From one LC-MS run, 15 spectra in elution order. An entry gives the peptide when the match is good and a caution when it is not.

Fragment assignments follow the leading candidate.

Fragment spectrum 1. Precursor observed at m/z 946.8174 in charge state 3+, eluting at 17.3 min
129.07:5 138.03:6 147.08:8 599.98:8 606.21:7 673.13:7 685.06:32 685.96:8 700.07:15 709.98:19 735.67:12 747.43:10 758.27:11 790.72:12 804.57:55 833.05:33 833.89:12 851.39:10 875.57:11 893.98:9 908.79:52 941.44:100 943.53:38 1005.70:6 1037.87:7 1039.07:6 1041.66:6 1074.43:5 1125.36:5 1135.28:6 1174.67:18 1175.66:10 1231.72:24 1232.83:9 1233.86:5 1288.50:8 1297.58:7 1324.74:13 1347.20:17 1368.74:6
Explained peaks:
y1 +K	147.08
y6	606.21
y9 +SAS	851.39
y12 +PLL	1174.67
y13 +G	1231.72
y14 +H	1368.74
y14 2+	685.06
y28 3+	908.79
b9	943.53
b14 2+	700.07
b15 2+ +A	735.67
b16 2+ +H	804.57
b17 2+ +G	833.05
b21 2+	1037.87
b27 2+	1297.58
y1-H2O	129.07
y27-H2O 2+	1324.74
y12 iso1	1175.66
y13 iso1	1232.83
Peptide candidates:
- DGNASVRKDPSSNAAHGPLLSASVSSSVK, probability 90%
Elemental formula: C117H196N38O44 | Error: +1.3 ppm | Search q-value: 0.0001 | Taxon: Mus musculus | Residues whose order the peaks leave open: G2-D9, P10-A14, P18-L20, A22-S23, V24-S27

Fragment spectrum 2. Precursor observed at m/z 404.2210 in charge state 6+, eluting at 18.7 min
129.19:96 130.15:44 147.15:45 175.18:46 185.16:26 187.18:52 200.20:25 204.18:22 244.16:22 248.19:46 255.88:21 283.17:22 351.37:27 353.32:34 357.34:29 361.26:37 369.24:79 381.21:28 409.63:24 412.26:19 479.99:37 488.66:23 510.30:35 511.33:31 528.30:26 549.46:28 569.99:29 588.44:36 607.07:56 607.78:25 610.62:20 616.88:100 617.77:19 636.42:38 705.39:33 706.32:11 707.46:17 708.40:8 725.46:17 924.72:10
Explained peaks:
y1 +K	147.15
y2 +T	248.19
y3 +L	361.26
b2 +SR	244.16
b3 +H	381.21
b4 +E	510.30
b4 2+	255.88
b10 2+	607.07
b16 2+	924.72
b16 3+	616.88
y1-H2O	129.19
a3	353.32
b9 2+ or y15 3+	549.46
y7-H2O or b19 3+	725.46
Peptide candidates:
- SRHEHKGQHDPDRPIGVLLTK, probability 90%
Elemental formula: C104H170N36O31 | Error: -0.4 ppm | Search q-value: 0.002 | Taxon: Mus musculus | Residues whose order the peaks leave open: S1-R2, H5-D10, P11-G16, V17-L18

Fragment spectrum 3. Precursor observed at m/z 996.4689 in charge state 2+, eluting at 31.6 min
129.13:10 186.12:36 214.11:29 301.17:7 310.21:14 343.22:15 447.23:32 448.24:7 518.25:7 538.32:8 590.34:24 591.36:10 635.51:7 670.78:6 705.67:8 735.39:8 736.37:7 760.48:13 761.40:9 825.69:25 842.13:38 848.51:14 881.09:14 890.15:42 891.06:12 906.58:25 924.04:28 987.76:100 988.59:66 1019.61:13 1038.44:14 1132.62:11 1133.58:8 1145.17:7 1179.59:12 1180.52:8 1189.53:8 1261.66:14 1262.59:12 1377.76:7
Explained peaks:
y2 +YK	310.21
y3 +H	447.23
y8	1019.61
y9 +L	1132.62
y10 +E	1261.66
y14 2+	825.69
y15 2+ +E	890.15
b2 +NV	214.11
b3 +E	343.22
b15 2+	842.13
y1-H2O	129.13
y15-H2O 2+	881.09
a2	186.12
precursor-H2O 2+	987.76
y3 iso1	448.24
y10 iso1	1262.59
Peptide candidates:
- NVESGEDELTSRLDHYK, probability 90%
Elemental formula: C83H130N24O33 | Error: +0.0 ppm | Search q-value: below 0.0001 | Taxon: Mus musculus | Residues whose order the peaks leave open: N1-V2, S4-D7, T10-D14, Y16-K17

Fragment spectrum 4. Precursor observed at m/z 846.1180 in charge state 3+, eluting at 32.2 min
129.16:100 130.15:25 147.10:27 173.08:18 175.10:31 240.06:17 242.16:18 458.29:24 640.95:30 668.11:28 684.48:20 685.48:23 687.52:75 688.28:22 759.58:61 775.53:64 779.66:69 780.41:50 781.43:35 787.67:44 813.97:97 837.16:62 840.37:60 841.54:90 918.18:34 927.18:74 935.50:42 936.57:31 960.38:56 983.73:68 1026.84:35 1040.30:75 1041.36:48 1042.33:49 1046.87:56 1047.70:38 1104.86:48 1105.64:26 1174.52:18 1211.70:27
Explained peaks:
y1 +R	175.10
y17 2+	927.18
y18 2+ +L	983.73
y19 2+ +I	1040.30
y20 2+ +E	1104.86
y21 3+ +K	779.66
b4	458.29
b6 +IL	684.48
a2	173.08
b11 or y11	1211.70
precursor-H2O 3+	840.37
Peptide candidates:
- ISKEILTQGQLNSTSGVNKESFR, probability 90%
Elemental formula: C108H182N32O38 | Error: +1.1 ppm | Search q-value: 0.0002 | Taxon: Mus musculus | Residues whose order the peaks leave open: I1-S2, T7-F22

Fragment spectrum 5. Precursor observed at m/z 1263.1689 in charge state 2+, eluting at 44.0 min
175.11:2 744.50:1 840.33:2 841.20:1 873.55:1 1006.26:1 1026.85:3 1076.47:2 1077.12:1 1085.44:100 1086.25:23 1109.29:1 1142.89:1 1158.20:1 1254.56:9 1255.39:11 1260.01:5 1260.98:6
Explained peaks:
y1 +R	175.11
y7	744.50
y8 +E	873.55
y20 2+	1085.44
a10	1026.85
precursor-H2O 2+	1254.56
Peptide candidates:
- KLDPAQSASRENLLEEQGSIALR, probability 60%

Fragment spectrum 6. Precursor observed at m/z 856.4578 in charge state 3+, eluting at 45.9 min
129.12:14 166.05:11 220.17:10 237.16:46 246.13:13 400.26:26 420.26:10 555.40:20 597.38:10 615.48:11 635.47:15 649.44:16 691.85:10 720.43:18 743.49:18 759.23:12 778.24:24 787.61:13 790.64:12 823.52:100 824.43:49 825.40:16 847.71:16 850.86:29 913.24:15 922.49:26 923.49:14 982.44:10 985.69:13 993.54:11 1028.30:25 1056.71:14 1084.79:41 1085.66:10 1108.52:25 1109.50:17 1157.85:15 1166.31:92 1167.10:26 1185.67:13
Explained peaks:
y5	615.48
y6 +Q	743.49
y8 +EI	985.69
y9 +A	1056.71
y10 +E	1185.67
y17 2+	1028.30
y18 2+ +L	1084.79
y19 2+ +Y	1166.31
y20 3+ +H	823.52
b2 +VH	237.16
b3 +Y	400.26
b10 2+	635.47
b11 2+ +I	691.85
b15 2+	913.24
y1-H2O	129.12
y5-H2O	597.38
b14-H2O 2+	847.71
precursor-H2O 3+	850.86
Peptide candidates:
- VHYLEQQNKEIEAEIQALRQK, probability 99%
Elemental formula: C112H183N33O36 | Error: +0.5 ppm | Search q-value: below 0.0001 | Taxon: Mus musculus | Residues whose order the peaks leave open: E5-E10, E14-I15, A17-K21

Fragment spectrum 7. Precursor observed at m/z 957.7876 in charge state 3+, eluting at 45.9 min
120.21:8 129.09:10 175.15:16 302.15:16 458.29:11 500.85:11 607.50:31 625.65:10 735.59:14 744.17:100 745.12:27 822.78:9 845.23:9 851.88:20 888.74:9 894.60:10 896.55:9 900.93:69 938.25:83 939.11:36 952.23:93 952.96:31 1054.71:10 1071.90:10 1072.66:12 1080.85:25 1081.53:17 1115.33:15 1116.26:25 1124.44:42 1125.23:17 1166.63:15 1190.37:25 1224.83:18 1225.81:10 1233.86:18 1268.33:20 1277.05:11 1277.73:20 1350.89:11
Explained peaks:
y1 +R	175.15
y9 2+	500.85
y11 2+ +GR	607.50
y14 2+ +SGE	744.17
y16 2+ +SD	845.23
y17 2+ +V	894.60
y18 2+ +S	938.25
y21 2+ +GLD	1080.85
y22 2+ +S	1124.44
y24 3+ +SM	822.78
y25 2+ +S	1277.05
y26 3+ +F	900.93
b3-H2O	302.15
precursor-H2O 3+	952.23
immonium F	120.21
Peptide candidates:
- ATFSSMSGLDSVSDSGEGRGSPLREVSR, probability 90%
Elemental formula: C116H191N37O46S | Error: -1.9 ppm | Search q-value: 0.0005 | Taxon: Mus musculus | Residues whose order the peaks leave open: A1-T2, S5-M6, G8-D10, S13-D14, S15-E17, G18-R19, G20-S27

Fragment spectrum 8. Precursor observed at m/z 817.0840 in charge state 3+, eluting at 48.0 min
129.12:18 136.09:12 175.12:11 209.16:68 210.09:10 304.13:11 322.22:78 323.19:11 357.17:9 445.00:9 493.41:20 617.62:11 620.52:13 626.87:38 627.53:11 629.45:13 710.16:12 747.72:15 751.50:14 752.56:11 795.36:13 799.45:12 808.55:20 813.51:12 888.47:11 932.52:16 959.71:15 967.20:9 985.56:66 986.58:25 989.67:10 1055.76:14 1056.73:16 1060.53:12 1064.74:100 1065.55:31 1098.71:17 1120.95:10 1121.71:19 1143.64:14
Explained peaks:
y7	751.50
y8 +H	888.47
y8 2+	445.00
y9 +P	985.56
y9 2+	493.41
y10 +L	1098.71
y19 2+	959.71
y21 2+ +PL	1064.74
y21 3+	710.16
y22 2+ +L	1120.95
y22 3+	747.72
b2 +AH	209.16
b3 +L	322.22
b13 2+	626.87
y1-H2O	129.12
y21-H2O 2+	1055.76
b3-H2O	304.13
y9 iso1	986.58
Peptide candidates:
- AHLPLGQSNSCGSVLPHSLATMTK, probability 90%
Elemental formula: C104H173N31O33S2 | Error: +2.0 ppm | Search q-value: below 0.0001 | Taxon: Mus musculus | Residues whose order the peaks leave open: A1-H2, P4-L5, G6-S13, S18-K24

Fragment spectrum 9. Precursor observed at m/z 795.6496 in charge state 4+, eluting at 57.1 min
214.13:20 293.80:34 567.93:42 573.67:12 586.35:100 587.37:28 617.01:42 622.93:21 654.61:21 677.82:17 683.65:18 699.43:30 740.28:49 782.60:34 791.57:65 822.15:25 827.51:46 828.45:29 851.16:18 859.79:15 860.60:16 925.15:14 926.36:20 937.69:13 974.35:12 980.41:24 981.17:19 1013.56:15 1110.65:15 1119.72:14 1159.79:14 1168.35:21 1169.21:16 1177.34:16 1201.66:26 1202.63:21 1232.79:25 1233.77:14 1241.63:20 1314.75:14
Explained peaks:
y4	586.35
y4 2+	293.80
y5 +L	699.43
y6 +Q	827.51
y8 +SV	1013.56
y10 +ST	1201.66
y11 +L	1314.75
y24 3+	937.69
y25 3+ +Q	980.41
b15 3+	573.67
b16 3+ +F	622.93
b21 2+	1177.34
b14-H2O 2+	782.60
b15-H2O 2+	851.16
a2	214.13
y4 iso1	587.37
y6 iso1	828.45
y10 iso1	1202.63
Peptide candidates:
- QLQEAHRDFGPSSQHFLSTSVQLPWQR, probability 90%
Elemental formula: C141H211N43O42 | Error: -0.1 ppm | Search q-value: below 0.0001 | Taxon: Mus musculus | Residues whose order the peaks leave open: Q1-L2, E4-H15, S18-T19, S20-V21, P24-R27

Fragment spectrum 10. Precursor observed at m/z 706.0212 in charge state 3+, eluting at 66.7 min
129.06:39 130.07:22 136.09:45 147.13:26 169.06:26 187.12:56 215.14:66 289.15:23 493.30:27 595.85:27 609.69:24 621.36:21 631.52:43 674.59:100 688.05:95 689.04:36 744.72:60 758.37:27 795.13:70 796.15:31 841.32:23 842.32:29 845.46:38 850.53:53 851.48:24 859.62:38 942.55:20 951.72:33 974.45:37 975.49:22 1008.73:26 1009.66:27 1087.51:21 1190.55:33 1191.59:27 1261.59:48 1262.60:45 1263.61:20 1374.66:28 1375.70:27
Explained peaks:
y1 +K	147.13
y4 +FQA	493.30
y5 +Q	621.36
y6 +H	758.37
y7 +S	845.46
y8 +E	974.45
y9 +I	1087.51
y10 +C	1190.55
y10 2+	595.85
y11 +A	1261.59
y11 2+	631.52
y12 +I	1374.66
y12 2+	688.05
y13 2+ +I	744.72
y14 2+ +T	795.13
y17 2+ +GQQ	951.72
b2 +VD	215.14
y1-H2O	129.06
y17-H2O 2+	942.55
a2	187.12
y8 iso1	975.49
y10 iso1	1191.59
y11 iso1	1262.60
y12 iso1	1375.70
Peptide candidates:
- VDGQQTIIACIESHQFQAK, probability 99%
Elemental formula: C91H146N26O30S | Error: -0.1 ppm | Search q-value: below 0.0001 | Taxon: Mus musculus | Residues whose order the peaks leave open: V1-D2, G3-Q5, F16-A18

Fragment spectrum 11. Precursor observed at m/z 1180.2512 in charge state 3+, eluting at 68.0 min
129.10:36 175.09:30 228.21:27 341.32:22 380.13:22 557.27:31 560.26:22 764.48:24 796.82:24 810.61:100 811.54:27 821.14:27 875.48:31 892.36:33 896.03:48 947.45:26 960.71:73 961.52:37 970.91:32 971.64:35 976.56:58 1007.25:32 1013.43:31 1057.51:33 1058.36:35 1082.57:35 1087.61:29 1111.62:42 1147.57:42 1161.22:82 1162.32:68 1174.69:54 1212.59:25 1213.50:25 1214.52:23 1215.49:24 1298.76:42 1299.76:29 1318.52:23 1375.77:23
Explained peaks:
y1 +R	175.09
y4 +KQE	560.26
y9	1111.62
y10 +T	1212.59
y11 +Y	1375.77
y16 2+	1007.25
y28 3+	1147.57
b2 +VK	228.21
b15 2+	896.03
b16 2+ +E	960.71
b18 2+ +PF	1082.57
y15-H2O 2+	947.45
b5-H2O	557.27
Peptide candidates:
- VKAIYDIERPDLITYEPFYTSGYEDKQER, probability 90%
Elemental formula: C161H240N38O52 | Error: +0.4 ppm | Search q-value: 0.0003 | Taxon: Mus musculus | Residues whose order the peaks leave open: A3-I13, T14-Y15, P17-F18, S21-D25, K26-E28

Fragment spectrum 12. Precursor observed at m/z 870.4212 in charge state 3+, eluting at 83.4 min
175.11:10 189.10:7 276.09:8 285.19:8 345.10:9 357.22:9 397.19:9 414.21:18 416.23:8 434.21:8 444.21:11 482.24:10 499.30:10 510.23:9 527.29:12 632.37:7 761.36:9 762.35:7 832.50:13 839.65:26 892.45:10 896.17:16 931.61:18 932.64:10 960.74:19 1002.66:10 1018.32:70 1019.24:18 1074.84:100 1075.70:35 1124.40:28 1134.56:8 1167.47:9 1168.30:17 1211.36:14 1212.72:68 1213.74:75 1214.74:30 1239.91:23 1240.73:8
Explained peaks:
y1 +R	175.11
y5	632.37
y6 +E	761.36
y7 +M	892.45
y9 +NK	1134.56
y14 2+	839.65
y15 2+ +I	896.17
y16 2+ +E	960.74
y17 2+ +D	1018.32
y18 2+ +I	1074.84
y19 2+ +V	1124.40
y20 2+ +S	1167.47
y21 2+ +S	1211.36
y22 2+ +G	1239.91
b2 +MG	189.10
b3 +S	276.09
y4-H2O	527.29
y8-H2O	1002.66
b4-H2O	345.10
b5-H2O	444.21
a5	434.21
Peptide candidates:
- MGSSVIDEISVEEVNKMESQLER, probability 99%
Elemental formula: C107H181N29O42S2 | Error: +2.2 ppm | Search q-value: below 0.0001 | Taxon: Mus musculus | Residues whose order the peaks leave open: S10-V14, N15-K16, S19-E22

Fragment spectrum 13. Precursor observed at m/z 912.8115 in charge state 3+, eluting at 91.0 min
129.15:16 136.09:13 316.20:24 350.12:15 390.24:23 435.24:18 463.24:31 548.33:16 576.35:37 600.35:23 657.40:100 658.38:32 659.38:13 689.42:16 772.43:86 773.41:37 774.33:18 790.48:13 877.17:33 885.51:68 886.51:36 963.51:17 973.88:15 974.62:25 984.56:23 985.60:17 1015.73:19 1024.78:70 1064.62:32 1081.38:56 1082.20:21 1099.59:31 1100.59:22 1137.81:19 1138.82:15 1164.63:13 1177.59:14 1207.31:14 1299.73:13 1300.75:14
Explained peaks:
y3 +SQR	390.24
y5 +PI	600.35
y6 +G	657.40
y7 +D	772.43
y8 +I	885.51
y9 +V	984.56
y10 +D	1099.59
y12 +SL	1299.73
y21 2+	1024.78
y22 2+ +I	1081.38
y23 2+ +L	1137.81
b3 +LSD	316.20
b4 +F	463.24
b5 +L	576.35
b6 +I	689.42
b7 +T	790.48
b18 2+	877.17
y21-H2O 2+	1015.73
a4	435.24
a5	548.33
y20 2+ or b20-H2O 2+	973.88
y6 iso1	658.38
y7 iso1	773.41
y8 iso1	886.51
y9 iso1	985.60
y10 iso1	1100.59
Peptide candidates:
- LSDFLITGGGKGSGFSLDVIDGPISQR, probability 99%
Elemental formula: C121H194N32O40 | Error: -0.1 ppm | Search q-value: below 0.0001 | Taxon: Mus musculus | Residues whose order the peaks leave open: L1-D3, G8-F15, S16-L17, P23-I24, S25-R27

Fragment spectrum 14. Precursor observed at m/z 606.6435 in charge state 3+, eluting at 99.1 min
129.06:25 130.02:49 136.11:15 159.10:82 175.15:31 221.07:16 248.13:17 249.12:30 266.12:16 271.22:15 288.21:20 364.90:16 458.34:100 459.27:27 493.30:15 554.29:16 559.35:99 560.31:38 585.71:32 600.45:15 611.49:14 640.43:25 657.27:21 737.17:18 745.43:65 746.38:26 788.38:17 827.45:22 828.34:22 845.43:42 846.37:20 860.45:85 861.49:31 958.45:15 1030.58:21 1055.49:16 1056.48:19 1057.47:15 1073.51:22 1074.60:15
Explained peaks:
y1 +R	175.15
y2 +L	288.21
y4 +GL	458.34
y5 +T	559.35
y6 +W	745.43
y7 +D	860.45
y9 +GL	1030.58
b2 +QH	266.12
b5 +PFF	657.27
b6 +M	788.38
b8 +GL	958.45
b9 +D	1073.51
y2-NH3	271.22
b2-H2O	248.13
b2-NH3	249.12
b4-NH3	493.30
b7-NH3	828.34
b9-H2O	1055.49
b9-NH3	1056.48
b7 or y14 2+	845.43
immonium W	159.10
y4 iso1	459.27
y5 iso1	560.31
y6 iso1	746.38
y7 iso1	861.49
b9-NH3 iso1	1057.47
b9 iso1	1074.60
Peptide candidates:
- QHPFFMGLDWTGLLR, probability 99%
Elemental formula: C86H124N22O20S | Error: +0.2 ppm | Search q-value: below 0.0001 | Taxon: Mus musculus | Residues whose order the peaks leave open: Q1-H2, P3-F5, G7-L8, G12-L13

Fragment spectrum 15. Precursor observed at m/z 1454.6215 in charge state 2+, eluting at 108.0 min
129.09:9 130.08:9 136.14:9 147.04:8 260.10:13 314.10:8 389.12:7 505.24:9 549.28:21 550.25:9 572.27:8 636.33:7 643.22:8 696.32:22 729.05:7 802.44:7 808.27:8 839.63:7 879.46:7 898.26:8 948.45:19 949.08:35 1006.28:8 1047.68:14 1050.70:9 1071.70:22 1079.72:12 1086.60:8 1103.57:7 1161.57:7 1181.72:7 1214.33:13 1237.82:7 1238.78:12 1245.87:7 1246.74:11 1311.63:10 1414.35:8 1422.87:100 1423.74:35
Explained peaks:
y1 +K	147.04
y2 +L	260.10
y3 +E	389.12
y5 +GC	549.28
y6 +F	696.32
y9 +NYL	1086.60
y11 +PQ	1311.63
y14 2+ +PLR	839.63
y16 2+ +MS	948.45
y17 2+ +D	1006.28
y18 2+ +M(+15.99)	1079.72
b4	505.24
b5 +M	636.33
b7 +DM(+15.99)	898.26
b17 2+	1050.70
y1-H2O	129.09
y1-NH3	130.08
b10-NH3	1214.33
immonium Y	136.14
y5 iso1	550.25
Peptide candidates:
- (+42.01)-MEDSMDM(+15.99)DMSPLRPQNYLFGCELK, probability 65%
- (+42.01)-MEDSM(+15.99)DMDMSPLRPQNYLFGCELK, probability 25%
Same sequence; the site is what is uncertain.
Taxon: Mus musculus

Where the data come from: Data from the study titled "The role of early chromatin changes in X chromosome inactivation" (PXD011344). The sample was sourced from Mus musculus. Experimental condition: strain: TX1072 female embryonic stem cell line or derived clone; material: embryonic stem cell nuclear extract; extract: anti-FLAG immunoprecipitation, on-bead digest. Enzyme: trypsin. The peptide ions were fragmented by HCD; the mass spectrometer was Orbitrap Fusion. The fragment scans are low resolution (about ±0.5 m/z).